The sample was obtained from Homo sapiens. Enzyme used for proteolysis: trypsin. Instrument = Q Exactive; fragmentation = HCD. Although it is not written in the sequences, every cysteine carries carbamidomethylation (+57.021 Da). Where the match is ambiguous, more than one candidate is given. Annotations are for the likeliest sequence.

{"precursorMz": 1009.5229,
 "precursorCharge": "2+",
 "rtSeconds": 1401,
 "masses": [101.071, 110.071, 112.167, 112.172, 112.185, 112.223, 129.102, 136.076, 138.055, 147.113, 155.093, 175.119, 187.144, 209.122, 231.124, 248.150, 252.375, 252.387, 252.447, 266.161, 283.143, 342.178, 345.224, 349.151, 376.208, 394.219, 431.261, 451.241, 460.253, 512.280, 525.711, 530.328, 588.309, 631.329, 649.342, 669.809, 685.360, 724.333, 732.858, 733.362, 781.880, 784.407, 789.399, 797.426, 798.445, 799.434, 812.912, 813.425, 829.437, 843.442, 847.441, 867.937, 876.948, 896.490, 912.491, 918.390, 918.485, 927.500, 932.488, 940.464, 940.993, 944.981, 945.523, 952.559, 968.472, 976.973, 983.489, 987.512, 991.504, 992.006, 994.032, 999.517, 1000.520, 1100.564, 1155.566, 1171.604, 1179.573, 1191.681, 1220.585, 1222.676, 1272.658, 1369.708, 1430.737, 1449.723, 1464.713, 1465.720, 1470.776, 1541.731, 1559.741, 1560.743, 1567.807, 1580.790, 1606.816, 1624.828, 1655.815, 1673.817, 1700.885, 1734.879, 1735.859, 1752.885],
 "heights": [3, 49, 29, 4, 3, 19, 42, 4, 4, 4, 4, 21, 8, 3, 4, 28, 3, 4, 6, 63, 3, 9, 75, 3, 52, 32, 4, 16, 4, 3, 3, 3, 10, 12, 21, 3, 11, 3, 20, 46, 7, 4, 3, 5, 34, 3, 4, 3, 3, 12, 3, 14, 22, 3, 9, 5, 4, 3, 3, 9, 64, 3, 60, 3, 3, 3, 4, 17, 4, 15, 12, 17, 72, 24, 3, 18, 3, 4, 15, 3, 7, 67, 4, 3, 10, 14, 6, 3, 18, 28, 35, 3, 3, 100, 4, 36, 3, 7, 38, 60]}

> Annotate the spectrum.
175.119 → y1 +R
345.224 → y3 +GL
460.253 → y4 +D
588.309 → y5 +Q
798.445 → y7 +PI
912.491 → y8 +N
999.517 → y9 +S
1100.564 → y10 +T
1171.604 → y11 +A
1272.658 → y12 +T
1369.708 → y13 +P
685.360 → y13²⁺
1567.807 → y15 +PT
784.407 → y15²⁺
1624.828 → y16 +G
812.912 → y16²⁺
1752.885 → y17 +Q
876.948 → y17²⁺
940.993 → y18²⁺ +K
266.161 → b2 +HK
394.219 → b3 +Q
451.241 → b4 +G
649.342 → b6 +PT
847.441 → b8 +PT
918.485 → b9 +A
1430.737 → b14
1673.817 → b16 +QD
1606.816 → y16-H2O
1734.879 → y17-H2O
1735.859 → y17-NH3
867.937 → y17-H2O²⁺
932.488 → y18-NH3²⁺
248.150 → b2-H2O
376.208 → b3-H2O
631.329 → b6-H2O
829.437 → b8-H2O
1655.815 → b16-H2O
1000.520 → parent-H2O²⁺
101.071 → Q immonium
110.071 → H immonium

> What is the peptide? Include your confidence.
HKQGPTPTATSNPIQDGLR
P(correct): 0.99

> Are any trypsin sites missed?
1 in total, after K2.

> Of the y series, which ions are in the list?
y1, y3, y4, y5, y7, y8, y9, y10, y11, y12, y13, y15, y16, y17 and y18.

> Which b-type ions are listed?
b2, b3, b4, b6, b8, b9, b14 and b16.

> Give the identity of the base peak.
For m/z 1624.828, the assignment is y16: the last 16 residues (GPTPTATSNPIQDGLR), charge 1+.